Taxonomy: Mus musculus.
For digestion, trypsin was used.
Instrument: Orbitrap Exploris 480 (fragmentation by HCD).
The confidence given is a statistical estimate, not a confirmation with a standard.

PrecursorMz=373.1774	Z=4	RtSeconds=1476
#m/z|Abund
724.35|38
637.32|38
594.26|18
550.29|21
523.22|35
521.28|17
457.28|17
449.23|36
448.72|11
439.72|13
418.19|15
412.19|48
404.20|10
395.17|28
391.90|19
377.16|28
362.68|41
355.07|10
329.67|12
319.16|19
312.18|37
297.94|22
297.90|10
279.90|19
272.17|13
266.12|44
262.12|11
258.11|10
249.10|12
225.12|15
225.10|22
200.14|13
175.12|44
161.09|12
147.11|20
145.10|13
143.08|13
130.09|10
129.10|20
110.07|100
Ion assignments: 175.12 [y1]; 312.18 [y2]; 449.23 [y3]; 225.12 [y3²⁺]; 550.29 [y4]; 637.32 [y5]; 319.16 [y5²⁺]; 724.35 [y6]; 362.68 [y6²⁺]; 448.72 [y8²⁺]; 266.12 [b2]; 395.17 [b3]; 523.22 [b4]; 262.12 [b4²⁺]; 594.26 [b5]; 404.20 [y7-H2O²⁺]; 439.72 [y8-H2O²⁺]; 249.10 [b2-NH3]; 377.16 [b3-H2O]; 418.19 [b8-H2O²⁺]; 143.08 [int. AA]; 258.11 [int. QE]; 110.07 [imm(H)]
Likeliest peptide: HQEQAATSSTHHR - 0.99
Chemical formula: C59H92N24O22
Calculated mass: 1488.6818 Da
Error: -0.9 ppm
Taxon: Mus musculus
Neutral mass: 1488.680 Da
Residues the ladder does not order: H1-Q2, A6-T7